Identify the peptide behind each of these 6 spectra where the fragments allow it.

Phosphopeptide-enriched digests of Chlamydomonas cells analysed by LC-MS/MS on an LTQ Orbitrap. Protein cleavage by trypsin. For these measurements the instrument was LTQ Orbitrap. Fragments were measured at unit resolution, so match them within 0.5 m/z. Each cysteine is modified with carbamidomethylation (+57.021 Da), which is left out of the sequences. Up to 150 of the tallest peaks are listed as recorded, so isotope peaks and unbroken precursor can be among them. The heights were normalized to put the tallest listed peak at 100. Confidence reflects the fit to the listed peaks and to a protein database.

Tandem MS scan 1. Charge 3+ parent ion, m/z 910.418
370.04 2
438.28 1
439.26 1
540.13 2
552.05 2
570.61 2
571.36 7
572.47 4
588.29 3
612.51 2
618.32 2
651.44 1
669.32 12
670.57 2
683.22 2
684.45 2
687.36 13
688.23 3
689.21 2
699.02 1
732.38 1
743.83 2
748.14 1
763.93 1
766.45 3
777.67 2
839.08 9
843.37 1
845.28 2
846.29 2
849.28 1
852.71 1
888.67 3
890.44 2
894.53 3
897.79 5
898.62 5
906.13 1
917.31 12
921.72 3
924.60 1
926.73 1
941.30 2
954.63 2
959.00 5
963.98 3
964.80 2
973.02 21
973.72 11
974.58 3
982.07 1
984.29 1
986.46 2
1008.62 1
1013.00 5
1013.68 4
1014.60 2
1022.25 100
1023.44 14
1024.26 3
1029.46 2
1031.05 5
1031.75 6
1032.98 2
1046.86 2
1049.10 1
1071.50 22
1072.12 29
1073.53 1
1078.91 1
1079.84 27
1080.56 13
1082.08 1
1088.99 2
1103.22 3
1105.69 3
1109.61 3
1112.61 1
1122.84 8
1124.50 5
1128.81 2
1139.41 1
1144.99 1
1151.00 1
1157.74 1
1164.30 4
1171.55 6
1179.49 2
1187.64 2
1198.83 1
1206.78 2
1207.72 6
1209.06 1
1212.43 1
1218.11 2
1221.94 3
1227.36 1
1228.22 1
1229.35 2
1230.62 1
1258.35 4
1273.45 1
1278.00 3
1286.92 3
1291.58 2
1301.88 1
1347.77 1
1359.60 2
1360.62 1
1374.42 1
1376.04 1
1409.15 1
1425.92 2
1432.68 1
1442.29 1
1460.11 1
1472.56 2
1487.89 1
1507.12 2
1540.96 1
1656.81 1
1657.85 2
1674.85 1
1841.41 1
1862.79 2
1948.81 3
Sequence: GSATAS[+79.9663]VVPLGALSSQNS[+79.9663]EELPADLR
Match confidence: very low
Other possibilities: GSATASVVPLGALS[+79.9663]SQNS[+79.9663]EELPADLR [very low]; GSATAS[+79.9663]VVPLGALSS[+79.9663]QNSEELPADLR [very low]; GSATASVVPLGALSS[+79.9663]QNS[+79.9663]EELPADLR [very low]
Localization is not certain.
Ions assigned (best match):
- y5, 571.36
- y10²⁺, 612.51
- y6, 684.45
- b18²⁺, 894.53
- b19²⁺, 959.00
- b21-H3PO4²⁺, 1031.05
- b22-H3PO4²⁺ or b21²⁺, 1079.84
- y9, 1109.61
- y21-H3PO4²⁺, 1122.84
- b23²⁺, 1164.30
- y21²⁺, 1171.55
- b25-H3PO4²⁺, 1229.35
- b25²⁺, 1278.00

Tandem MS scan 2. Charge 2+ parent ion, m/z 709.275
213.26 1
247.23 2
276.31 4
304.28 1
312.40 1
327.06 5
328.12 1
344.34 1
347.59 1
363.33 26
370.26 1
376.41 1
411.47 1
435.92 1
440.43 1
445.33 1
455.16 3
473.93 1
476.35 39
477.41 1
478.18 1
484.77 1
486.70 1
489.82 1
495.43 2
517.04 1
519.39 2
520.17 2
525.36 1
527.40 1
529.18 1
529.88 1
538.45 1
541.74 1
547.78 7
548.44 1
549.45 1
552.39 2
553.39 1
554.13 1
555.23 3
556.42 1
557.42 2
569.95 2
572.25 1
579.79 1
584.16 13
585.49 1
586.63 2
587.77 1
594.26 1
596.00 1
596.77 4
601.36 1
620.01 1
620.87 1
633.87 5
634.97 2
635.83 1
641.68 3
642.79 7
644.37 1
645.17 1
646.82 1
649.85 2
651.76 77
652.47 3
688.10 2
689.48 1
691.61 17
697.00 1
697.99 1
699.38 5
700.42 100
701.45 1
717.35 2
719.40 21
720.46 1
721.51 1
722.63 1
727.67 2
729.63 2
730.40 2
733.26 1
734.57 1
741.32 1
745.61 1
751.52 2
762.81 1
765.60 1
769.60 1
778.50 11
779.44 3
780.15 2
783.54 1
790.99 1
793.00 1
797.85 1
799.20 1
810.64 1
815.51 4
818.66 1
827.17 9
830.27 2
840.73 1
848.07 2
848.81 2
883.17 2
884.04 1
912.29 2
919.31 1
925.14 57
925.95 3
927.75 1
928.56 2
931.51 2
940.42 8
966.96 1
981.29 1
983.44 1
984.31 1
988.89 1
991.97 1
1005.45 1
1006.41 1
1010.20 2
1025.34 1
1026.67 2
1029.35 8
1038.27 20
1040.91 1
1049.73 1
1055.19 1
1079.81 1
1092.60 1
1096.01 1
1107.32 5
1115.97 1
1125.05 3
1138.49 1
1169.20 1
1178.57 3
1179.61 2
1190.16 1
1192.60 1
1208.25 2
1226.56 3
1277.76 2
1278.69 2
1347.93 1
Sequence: QPYT[+79.9663]EY[+79.9663]ISTR
Match confidence: high
Other possibilities: none close
Ions assigned:
- y2, 276.31
- y3, 363.33
- y4, 476.35
- y4 M+1, 477.41
- y8-H3PO4²⁺, 547.78
- b4-H2O, 552.39
- b5, 699.38
- prec-H2O²⁺, 700.42
- y5, 719.40
- y5 M+1, 720.46
- y7, 1029.35
- b9-NH3, 1226.56

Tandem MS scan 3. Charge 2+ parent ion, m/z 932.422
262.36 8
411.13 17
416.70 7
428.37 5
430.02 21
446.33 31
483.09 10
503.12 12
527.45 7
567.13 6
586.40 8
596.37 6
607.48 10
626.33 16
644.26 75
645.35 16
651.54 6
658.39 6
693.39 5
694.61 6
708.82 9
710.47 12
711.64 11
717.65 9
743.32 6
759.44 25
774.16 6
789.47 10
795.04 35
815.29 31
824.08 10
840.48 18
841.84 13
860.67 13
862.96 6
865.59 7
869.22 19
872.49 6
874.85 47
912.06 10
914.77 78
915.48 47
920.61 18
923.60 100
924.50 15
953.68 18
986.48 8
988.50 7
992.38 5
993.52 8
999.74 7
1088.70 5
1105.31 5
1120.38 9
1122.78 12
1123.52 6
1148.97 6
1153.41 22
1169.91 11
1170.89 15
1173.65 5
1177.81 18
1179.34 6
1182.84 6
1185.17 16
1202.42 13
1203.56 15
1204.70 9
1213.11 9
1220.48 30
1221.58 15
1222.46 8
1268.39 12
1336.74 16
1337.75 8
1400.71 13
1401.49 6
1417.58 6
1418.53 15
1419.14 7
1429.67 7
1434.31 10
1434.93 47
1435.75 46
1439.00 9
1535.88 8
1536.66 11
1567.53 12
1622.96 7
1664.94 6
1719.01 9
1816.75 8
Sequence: ISQTPS[+79.9663]PSNIDPTPSDK
Match confidence: medium
Other possibilities: ISQTPSPS[+79.9663]NIDPTPSDK [very low]
Localization is not certain.
Ions assigned (best match):
- y2, 262.36
- b4, 430.02
- y4, 446.33
- b5, 527.45
- b6-H3PO4, 596.37
- y6-H2O, 626.33
- y6, 644.26
- y6 M+1, 645.35
- b7-H3PO4, 693.39
- y7, 759.44
- b7-NH3, 774.16
- y8, 872.49
- prec-H2O²⁺, 923.60
- y9, 986.48
- b9, 992.38
- b11-H2O, 1202.42
- b11-NH3, 1203.56
- b11-NH3 M+1, 1204.70
- b11, 1220.48
- b11 M+1, 1221.58
- y13-H3PO4, 1336.74
- b13-H2O, 1400.71
- b13, 1418.53
- y13, 1434.93
- y13 M+1, 1435.75

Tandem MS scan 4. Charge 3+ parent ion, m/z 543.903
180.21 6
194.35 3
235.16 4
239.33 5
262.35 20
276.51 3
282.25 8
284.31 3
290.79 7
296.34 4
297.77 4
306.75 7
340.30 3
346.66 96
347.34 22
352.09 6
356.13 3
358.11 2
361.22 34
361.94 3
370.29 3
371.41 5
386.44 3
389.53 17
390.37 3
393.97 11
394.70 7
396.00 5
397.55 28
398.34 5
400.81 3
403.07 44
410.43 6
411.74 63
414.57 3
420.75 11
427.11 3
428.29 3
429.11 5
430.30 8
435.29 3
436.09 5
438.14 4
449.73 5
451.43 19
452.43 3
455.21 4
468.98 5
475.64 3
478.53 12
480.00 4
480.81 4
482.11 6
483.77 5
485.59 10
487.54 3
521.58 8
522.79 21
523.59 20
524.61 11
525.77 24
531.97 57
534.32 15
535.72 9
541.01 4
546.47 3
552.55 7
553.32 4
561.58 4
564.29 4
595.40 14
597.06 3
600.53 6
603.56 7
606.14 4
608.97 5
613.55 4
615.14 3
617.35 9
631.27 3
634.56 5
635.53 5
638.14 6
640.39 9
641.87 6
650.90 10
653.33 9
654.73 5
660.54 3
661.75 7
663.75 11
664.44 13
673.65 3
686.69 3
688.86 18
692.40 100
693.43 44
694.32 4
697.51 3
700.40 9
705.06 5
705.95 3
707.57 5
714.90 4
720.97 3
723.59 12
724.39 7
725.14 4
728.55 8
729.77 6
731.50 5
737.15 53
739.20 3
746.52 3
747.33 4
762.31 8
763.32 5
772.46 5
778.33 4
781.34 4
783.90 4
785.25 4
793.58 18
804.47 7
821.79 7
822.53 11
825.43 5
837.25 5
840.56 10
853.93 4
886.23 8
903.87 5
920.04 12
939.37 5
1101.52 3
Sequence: S[+79.9663]SGTHWTTPADYVK
Match confidence: low
Other possibilities: SS[+79.9663]GTHWTTPADYVK [very low]; SSGT[+79.9663]HWTTPADYVK [very low]
Localization is not certain.
Ions assigned (best match):
- y6²⁺, 346.66
- b7-H3PO4²⁺, 370.29
- y7²⁺, 397.55
- b8-H3PO4²⁺, 420.75
- y9-H2O²⁺, 531.97
- y5, 595.40
- y11-H2O²⁺, 650.90
- y6, 692.40
- y6 M+1, 693.43
- y7, 793.58
- b8-H3PO4, 840.56

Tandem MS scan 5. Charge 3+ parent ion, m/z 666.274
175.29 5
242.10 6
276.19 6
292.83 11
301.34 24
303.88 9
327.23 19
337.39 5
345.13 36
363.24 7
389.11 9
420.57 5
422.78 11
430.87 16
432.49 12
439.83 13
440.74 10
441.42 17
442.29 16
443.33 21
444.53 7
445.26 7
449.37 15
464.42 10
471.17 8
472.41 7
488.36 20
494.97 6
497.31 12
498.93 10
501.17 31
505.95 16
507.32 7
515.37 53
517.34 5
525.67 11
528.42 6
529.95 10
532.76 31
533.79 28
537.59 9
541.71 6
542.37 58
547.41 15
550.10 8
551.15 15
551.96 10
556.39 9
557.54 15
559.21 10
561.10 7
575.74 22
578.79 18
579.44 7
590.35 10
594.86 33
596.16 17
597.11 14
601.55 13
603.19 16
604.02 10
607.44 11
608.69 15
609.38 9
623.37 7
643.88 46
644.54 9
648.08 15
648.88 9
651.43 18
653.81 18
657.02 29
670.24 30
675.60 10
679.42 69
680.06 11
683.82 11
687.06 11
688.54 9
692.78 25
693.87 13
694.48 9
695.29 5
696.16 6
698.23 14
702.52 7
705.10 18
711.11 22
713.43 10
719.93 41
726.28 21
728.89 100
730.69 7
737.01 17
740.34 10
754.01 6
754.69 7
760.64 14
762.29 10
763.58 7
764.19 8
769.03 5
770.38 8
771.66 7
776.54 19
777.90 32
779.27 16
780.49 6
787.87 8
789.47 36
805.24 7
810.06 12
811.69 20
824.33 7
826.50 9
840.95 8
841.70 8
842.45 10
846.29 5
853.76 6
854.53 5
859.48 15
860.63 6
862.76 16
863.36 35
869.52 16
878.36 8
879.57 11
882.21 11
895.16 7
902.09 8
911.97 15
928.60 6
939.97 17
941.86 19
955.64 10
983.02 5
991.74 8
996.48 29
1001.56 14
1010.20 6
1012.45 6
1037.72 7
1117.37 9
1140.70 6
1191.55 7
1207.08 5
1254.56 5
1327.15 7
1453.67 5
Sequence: KES[+79.9663]TANDGLCDLAVTS[+79.9663]R
Match confidence: medium
Other possibilities: KES[+79.9663]TANDGLCDLAVT[+79.9663]SR [very low]
Localization is not certain.
Ions assigned (best match):
- y1, 175.29
- b3-H3PO4, 327.23
- y3-H3PO4, 345.13
- y3, 443.33
- y3 M+1, 444.53
- b9²⁺, 498.93
- y8²⁺, 501.17
- y5-H3PO4, 515.37
- b10-H3PO4²⁺, 529.95
- y4, 542.37
- b10²⁺, 578.79
- y11-H3PO4²⁺, 594.86
- y11²⁺ or b12-H3PO4²⁺, 643.88
- b13-H3PO4²⁺, 679.42
- y6, 726.28
- b14²⁺, 777.90
- b7, 826.50
- b16-H3PO4²⁺, 863.36
- b16²⁺, 911.97
- b9, 996.48
- y8, 1001.56

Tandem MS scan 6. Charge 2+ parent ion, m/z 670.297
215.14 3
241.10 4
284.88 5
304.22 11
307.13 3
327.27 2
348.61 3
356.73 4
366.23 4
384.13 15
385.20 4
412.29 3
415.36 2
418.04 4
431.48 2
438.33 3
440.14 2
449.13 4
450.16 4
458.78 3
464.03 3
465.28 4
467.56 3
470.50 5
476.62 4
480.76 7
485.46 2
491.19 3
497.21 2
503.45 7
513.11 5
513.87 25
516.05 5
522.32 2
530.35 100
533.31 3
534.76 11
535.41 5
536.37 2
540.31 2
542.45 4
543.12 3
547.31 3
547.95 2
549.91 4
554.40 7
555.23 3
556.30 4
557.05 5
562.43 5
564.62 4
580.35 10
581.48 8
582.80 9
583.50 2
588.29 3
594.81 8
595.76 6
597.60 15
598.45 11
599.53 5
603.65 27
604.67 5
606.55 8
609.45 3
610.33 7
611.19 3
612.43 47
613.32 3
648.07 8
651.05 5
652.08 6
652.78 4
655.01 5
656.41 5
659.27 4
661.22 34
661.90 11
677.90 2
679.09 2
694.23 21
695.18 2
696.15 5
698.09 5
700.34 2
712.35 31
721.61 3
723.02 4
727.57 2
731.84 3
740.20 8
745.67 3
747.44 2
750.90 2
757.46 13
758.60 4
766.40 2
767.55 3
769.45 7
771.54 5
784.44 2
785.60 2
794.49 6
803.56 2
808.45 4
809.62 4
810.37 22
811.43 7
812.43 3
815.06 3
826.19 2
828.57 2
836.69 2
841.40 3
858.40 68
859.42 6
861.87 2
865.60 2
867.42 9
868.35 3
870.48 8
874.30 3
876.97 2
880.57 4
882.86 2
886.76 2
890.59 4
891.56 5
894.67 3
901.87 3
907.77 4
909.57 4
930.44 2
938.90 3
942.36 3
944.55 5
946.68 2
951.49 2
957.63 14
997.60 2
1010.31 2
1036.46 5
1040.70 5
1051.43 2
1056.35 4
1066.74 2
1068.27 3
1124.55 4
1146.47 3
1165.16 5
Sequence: NTS[+79.9663]VTLNPEER
Match confidence: fairly high
Other possibilities: NT[+79.9663]SVTLNPEER [very low]
Localization is not certain.
Ions assigned (best match):
- y2, 304.22
- b4-H3PO4, 384.13
- b4-H3PO4 M+1, 385.20
- b4-NH3, 465.28
- y9-H3PO4²⁺, 513.87
- y4, 530.35
- prec-H2O²⁺, 661.22
- b7-H3PO4, 712.35
- y6, 757.46
- y6 M+1, 758.60
- b7, 810.37
- b7 M+1, 811.43
- y7, 858.40
- y7 M+1, 859.42
- y8, 957.63
- b9, 1036.46
- y9, 1124.55